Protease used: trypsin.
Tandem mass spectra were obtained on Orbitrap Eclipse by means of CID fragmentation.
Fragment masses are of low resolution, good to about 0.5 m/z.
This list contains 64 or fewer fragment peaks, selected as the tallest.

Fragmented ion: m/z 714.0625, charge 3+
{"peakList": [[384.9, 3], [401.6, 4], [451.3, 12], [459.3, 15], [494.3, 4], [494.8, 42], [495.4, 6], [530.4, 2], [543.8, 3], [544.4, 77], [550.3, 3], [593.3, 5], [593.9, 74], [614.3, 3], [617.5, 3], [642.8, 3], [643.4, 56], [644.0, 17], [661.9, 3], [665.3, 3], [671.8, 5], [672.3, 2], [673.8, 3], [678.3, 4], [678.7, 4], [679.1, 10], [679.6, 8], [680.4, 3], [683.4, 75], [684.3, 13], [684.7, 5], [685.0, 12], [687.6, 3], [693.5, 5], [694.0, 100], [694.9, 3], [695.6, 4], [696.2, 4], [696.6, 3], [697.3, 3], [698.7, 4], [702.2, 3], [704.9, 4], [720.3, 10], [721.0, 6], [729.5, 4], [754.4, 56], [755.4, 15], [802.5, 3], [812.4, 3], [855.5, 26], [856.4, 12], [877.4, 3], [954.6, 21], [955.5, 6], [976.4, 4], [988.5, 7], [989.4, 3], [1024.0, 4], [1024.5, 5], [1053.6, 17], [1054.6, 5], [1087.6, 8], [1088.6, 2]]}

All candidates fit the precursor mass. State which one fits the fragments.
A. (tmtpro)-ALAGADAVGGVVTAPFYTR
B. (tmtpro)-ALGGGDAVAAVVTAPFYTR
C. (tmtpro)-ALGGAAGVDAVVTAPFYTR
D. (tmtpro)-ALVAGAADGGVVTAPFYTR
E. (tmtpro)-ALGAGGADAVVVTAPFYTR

Candidate E. In terms of matched b and y ions, the counts are 7 for A, 6 for B, 8 for C, 6 for D and 10 for E.

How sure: near certain
Ions assigned: 459.3 -> b8 2+ | 494.8 -> b9 2+ | 544.4 -> b10 2+ | 593.9 -> b11 2+ | 617.5 -> b4 | 643.4 -> b12 2+ | 683.4 -> y5 | 684.3 -> y5 13C | 685.0 -> b13-H2O 2+ | 694.0 -> b13 2+ | 729.5 -> b14 2+ | 754.4 -> y6 | 755.4 -> y6 13C | 802.5 -> b7 | 855.5 -> y7 | 856.4 -> y7 13C | 954.6 -> y8 | 955.5 -> y8 13C | 988.5 -> b9 | 989.4 -> b9 13C | 1053.6 -> y9 | 1054.6 -> y9 13C | 1087.6 -> b10 | 1088.6 -> b10 13C